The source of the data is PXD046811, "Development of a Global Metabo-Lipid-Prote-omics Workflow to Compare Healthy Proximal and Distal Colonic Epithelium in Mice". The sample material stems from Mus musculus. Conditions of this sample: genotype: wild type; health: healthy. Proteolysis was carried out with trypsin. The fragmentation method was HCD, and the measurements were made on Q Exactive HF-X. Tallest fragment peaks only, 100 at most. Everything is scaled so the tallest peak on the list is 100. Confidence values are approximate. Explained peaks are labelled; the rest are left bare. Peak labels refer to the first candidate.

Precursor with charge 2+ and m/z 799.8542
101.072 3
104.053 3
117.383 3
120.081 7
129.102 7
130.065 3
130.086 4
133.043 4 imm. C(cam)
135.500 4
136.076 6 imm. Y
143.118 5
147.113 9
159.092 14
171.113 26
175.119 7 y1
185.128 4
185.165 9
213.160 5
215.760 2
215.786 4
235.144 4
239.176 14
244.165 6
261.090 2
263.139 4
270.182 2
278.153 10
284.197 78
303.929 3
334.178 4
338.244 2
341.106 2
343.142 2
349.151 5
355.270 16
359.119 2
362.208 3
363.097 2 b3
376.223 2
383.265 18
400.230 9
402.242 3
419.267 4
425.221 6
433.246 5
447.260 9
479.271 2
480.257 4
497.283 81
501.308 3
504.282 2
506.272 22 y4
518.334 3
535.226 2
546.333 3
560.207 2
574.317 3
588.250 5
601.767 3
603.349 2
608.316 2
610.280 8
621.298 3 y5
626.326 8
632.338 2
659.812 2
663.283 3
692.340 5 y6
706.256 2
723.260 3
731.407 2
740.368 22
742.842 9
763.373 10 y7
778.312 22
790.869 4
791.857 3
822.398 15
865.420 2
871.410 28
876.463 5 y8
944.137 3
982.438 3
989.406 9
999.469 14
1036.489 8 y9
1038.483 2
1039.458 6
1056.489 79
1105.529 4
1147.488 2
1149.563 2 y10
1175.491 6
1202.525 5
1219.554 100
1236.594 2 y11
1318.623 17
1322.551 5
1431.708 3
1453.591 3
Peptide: SDC(cam)SLC(cam)LAADPAYR
Estimated probability: 0.99
Elemental formula: C65H103N19O24S2 | Mass error: +4.6 ppm | Backbone bonds with an ion: 9 of 13 | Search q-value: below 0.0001